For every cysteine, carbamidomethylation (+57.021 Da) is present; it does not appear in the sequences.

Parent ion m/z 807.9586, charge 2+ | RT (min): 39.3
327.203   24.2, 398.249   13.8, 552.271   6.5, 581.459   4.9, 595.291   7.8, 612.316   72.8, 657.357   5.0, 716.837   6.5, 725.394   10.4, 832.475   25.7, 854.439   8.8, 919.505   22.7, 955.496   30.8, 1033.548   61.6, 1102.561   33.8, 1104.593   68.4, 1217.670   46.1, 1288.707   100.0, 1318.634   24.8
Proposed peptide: NLVALANSPIFAAGTR
Confidence: 90%
Elemental formula: C72H119N21O21 | Matched intensity: 61% | Bond coverage: 6 of 15 | Order taken from the database: N1-V3, P9-R16
Interpreted peaks: b3 (327.203), y8 (832.475), y9 (919.505), y10 (1033.548), y11 (1104.593), y12 (1217.670), y13 (1288.707)
Probable second peptide in the scan: AILSEFTEIPPENR [z=2] - y5 (612.316), y6 (725.394), y7 (854.439), y9 (1102.561), y11 (1318.634)

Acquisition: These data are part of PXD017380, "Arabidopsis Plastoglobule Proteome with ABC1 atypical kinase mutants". The sample analysed here came from Arabidopsis thaliana. Recorded for this sample: strain: Col-0; time: 2.5 weeks growth; medium: soil, 16 hour photoperiod. Peptides were produced with trypsin as the protease. Instrument: Q Exactive.